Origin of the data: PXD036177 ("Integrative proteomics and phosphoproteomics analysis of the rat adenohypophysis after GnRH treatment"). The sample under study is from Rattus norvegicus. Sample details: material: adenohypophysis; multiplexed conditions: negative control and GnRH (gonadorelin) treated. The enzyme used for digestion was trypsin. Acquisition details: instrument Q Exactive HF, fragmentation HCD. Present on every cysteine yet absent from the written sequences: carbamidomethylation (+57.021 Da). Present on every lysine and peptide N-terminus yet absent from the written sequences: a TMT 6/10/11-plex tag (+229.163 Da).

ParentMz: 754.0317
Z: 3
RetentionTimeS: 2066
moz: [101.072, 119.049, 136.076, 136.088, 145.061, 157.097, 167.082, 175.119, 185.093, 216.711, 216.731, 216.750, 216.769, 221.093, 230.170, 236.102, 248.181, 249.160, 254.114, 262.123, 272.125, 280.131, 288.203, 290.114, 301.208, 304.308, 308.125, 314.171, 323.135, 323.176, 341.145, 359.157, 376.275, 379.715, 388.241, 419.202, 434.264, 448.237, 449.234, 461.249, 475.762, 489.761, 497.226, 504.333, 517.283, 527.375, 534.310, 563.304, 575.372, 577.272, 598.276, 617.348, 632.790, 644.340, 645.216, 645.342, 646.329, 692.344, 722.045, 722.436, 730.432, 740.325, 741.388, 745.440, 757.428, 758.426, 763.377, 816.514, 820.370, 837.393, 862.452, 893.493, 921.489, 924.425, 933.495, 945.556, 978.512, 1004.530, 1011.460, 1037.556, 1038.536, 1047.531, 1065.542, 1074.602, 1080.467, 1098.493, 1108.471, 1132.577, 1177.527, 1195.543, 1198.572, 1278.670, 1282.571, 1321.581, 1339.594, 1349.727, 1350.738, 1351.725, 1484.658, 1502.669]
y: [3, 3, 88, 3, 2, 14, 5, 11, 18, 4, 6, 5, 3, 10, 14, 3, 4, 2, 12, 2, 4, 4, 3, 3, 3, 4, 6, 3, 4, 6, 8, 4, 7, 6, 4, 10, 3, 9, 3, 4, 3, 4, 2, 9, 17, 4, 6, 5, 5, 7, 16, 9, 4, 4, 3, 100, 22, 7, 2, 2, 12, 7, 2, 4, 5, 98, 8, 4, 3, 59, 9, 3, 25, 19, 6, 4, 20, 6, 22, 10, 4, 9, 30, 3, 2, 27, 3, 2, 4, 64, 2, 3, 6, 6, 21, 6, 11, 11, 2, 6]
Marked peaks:
101.07	immonium Q
136.08	immonium Y
145.06	internal GS
157.10	internal SP-CO
167.08	internal SP-H2O
175.12	y1
185.09	internal SP
221.09	internal YG
230.17	tag ion
254.11	internal SPS-H2O
272.13	internal SPS
288.20	y2
290.11	internal YGS-H2O
301.21	b1
308.13	internal YGS
359.16	internal SPSS
388.24	b2
419.20	y6²⁺
448.24	y3
497.23	y8-H2O²⁺
517.28	b3
577.27	y4
598.28	y10²⁺
617.35	a4
632.79	y11-H2O²⁺
645.34	b4
730.43	a5
758.43	b5
820.37	y6-NH3
837.39	y6
893.49	a6
921.49	b6
924.43	y7
978.51	b7
1011.46	y8
1047.53	b8-H2O
1065.54	b8
1098.49	y9
1177.53	y10-H2O
1195.54	y10
1282.57	y11
1321.58	y12-H2O
1339.59	y12
1484.66	y13-H2O
1502.67	y13
Top hit: ASEQIYGSPSSSPYECLR (confidence 0.99)
Formula: C94[13C]4H151N24[15N]O34S | Calculated monoisotopic mass: 2259.0681 Da | Share of listed intensity explained: 75% | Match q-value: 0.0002 | Measured neutral mass: 2259.073 Da | Residues whose order the peaks leave open: P13-Y14
Likely also present: GFEEAVAAGAK [z=2] - y1 376.28, b2 434.26, y3 504.33, b3 563.30, y4 575.37, b4 692.34, y7 816.51, b6 862.45, b7 933.50, y8 945.56, b8 1004.53, y9 1074.60